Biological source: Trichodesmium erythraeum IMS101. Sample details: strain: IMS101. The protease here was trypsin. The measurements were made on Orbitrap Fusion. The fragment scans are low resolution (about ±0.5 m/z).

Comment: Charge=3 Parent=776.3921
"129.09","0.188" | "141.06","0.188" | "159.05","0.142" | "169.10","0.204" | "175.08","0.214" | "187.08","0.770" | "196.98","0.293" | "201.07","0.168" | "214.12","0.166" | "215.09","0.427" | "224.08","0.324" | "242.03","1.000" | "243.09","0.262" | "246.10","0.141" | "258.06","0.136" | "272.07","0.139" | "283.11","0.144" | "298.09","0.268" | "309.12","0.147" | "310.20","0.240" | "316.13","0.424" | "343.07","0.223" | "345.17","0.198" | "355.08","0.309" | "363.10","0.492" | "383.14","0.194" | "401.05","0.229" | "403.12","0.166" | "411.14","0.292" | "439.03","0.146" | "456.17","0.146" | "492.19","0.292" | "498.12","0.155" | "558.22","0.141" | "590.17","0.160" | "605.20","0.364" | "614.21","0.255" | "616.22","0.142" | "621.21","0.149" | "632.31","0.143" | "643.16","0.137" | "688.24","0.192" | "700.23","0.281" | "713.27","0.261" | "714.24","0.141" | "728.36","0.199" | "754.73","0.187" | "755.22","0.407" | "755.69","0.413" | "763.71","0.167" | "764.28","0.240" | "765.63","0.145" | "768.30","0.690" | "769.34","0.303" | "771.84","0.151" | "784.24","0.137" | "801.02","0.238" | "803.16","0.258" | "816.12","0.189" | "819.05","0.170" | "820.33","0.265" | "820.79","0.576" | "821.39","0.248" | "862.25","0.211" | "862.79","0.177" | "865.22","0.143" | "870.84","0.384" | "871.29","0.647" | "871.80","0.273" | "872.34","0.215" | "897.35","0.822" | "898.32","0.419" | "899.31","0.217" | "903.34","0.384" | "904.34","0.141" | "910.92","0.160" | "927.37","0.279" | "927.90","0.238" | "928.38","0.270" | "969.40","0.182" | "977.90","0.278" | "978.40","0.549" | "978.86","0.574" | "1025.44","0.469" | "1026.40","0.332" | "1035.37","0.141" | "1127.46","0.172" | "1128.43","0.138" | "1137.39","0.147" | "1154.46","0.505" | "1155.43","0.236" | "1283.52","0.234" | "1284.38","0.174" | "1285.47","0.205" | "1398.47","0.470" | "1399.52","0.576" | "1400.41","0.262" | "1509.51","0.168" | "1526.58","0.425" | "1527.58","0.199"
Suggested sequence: GTTITLTLQDEEKEYIESTR
Probability: 99%
Lower-ranked matches: none found
Mods: none
Chemical formula: C99H163N25O39
Cleavages seen: 16 of 19
Source protein: ATP-binding region, ATPase-like (Tery_4127, Q10X89)
Protein positions: 170-189
Peak labels: {"b3-H2O": 242.03, "y7": 897.35, "y6": 768.30, "y14(2+)": 871.29, "y13(2+)": 820.79, "y16(2+)": 978.40, "y9": 1154.46, "y3": 363.10, "y11": 1398.47, "y8": 1025.44, "y12": 1526.58, "y7+i": 898.32, "y5": 605.20, "b4-H2O": 355.08, "y6+i": 769.34, "y4": 492.19, "y11(2+)": 700.23, "y15(2+)": 927.37, "y12(2+)": 764.28, "y9+i": 1155.43, "y10": 1283.52, "y1": 175.08, "y12+i": 1527.58, "a4 or y3-H2O": 345.17, "b7": 688.24, "b2-H2O": 141.06, "y10+i": 1284.38, "b5-H2O": 456.17, "b2": 159.05, "y2-H2O": 258.06}